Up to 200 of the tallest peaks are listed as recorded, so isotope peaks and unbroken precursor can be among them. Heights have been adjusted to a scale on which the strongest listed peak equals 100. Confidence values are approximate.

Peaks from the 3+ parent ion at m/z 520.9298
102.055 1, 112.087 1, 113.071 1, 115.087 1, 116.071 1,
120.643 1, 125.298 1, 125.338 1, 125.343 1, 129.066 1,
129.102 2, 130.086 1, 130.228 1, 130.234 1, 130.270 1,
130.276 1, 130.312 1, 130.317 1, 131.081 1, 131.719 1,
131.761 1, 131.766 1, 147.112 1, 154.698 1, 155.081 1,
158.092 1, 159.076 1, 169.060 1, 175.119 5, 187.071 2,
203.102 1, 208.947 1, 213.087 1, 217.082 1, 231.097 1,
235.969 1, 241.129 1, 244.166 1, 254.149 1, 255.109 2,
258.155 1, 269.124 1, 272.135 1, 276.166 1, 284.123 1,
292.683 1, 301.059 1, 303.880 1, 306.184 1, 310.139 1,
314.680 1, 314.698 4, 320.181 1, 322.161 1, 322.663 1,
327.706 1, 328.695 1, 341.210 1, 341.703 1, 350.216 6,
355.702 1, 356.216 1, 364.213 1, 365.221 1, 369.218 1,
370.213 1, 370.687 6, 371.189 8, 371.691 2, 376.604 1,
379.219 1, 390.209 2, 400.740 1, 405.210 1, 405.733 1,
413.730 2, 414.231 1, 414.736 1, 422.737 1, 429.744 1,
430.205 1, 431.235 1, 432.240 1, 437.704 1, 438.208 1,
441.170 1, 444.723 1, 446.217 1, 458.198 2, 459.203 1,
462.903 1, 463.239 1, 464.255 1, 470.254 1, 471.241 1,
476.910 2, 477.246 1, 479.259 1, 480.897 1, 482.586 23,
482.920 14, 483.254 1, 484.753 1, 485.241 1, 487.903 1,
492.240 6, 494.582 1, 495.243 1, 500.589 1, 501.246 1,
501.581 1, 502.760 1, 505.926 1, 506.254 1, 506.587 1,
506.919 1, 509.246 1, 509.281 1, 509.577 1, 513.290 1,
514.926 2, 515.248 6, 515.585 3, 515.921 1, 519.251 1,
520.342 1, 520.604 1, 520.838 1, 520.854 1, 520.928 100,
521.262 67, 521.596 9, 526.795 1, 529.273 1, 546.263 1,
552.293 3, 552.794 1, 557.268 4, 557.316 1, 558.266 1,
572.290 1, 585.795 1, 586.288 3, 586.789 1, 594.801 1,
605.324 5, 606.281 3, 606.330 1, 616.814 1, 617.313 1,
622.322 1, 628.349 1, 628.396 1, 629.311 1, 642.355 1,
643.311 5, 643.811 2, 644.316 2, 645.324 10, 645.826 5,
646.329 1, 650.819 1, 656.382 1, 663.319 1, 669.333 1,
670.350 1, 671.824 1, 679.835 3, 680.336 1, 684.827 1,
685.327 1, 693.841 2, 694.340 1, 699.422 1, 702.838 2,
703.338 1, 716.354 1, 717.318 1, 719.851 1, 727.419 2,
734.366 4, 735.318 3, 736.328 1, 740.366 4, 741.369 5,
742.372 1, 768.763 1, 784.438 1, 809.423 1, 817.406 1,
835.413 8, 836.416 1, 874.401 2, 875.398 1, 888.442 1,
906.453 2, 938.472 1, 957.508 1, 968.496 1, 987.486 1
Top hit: DRGEVIRESENTR (very high, 99%)
Monoisotopic mass: 1559.7652 Da; Mass error: +1.5 ppm; Cleavages seen: 12 of 12; Source protein: Titin (TTN, Q8WZ42); Precursor neutral mass: 1559.768 Da
Peak annotations: 175.119 is y1, 276.166 is y2, 390.209 is y3, 519.251 is y4, 606.281 is y5, 735.318 is y6, 446.217 is y7++, 502.760 is y8++, 552.293 is y9++, 616.814 is y10++, 645.324 is y11++, 482.586 is y12+++, 272.135 is b2, 458.198 is b4, 557.268 is b5, 670.350 is b6, 413.730 is b7++, 586.288 is b10++, 643.311 is b11++, 158.092 is y1-NH3, 258.155 is y2-H2O, 501.246 is y4-H2O, 717.318 is y6-H2O, 874.401 is y7-NH3, 437.704 is y7-NH3++, 987.486 is y8-NH3, 255.109 is b2-NH3, 441.170 is b4-NH3, 809.423 is b7-NH3, 938.472 is b8-NH3, 684.827 is b12-H2O++, 430.205 is a4, 529.273 is a5, 642.355 is a6, 514.926 is parent-H2O+++, 515.248 is parent-NH3+++, 520.928 is parent+++, 102.055 is imm E, 112.087 is imm R-NH3, 414.231 is b7++ iso1, 414.736 is b7++ iso2, 438.208 is y7-NH3++ iso1, 459.203 is b4 iso1, 482.920 is y12+++ iso1, 483.254 is y12+++ iso2, 515.585 is parent-NH3+++ iso1, 515.921 is parent-NH3+++ iso2, 521.262 is parent+++ iso1, 521.596 is parent+++ iso2, 552.794 is y9++ iso1, 558.266 is b5 iso1, 586.789 is b10++ iso1, 617.313 is y10++ iso1, 643.811 is b11++ iso1, 644.316 is b11++ iso2, 645.826 is y11++ iso1, 646.329 is y11++ iso2, 685.327 is b12-H2O++ iso1, 736.328 is y6 iso1, 875.398 is y7-NH3 iso1

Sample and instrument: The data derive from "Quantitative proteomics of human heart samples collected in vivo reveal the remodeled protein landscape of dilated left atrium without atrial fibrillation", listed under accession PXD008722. The sample is from Homo sapiens. Recorded for this sample: material: right atrium biopsy; clinical group: mitral valve regurgitation; fraction: 5. Proteins were proteolysed with trypsin. Fragment spectra were generated by HCD and measured on Q Exactive.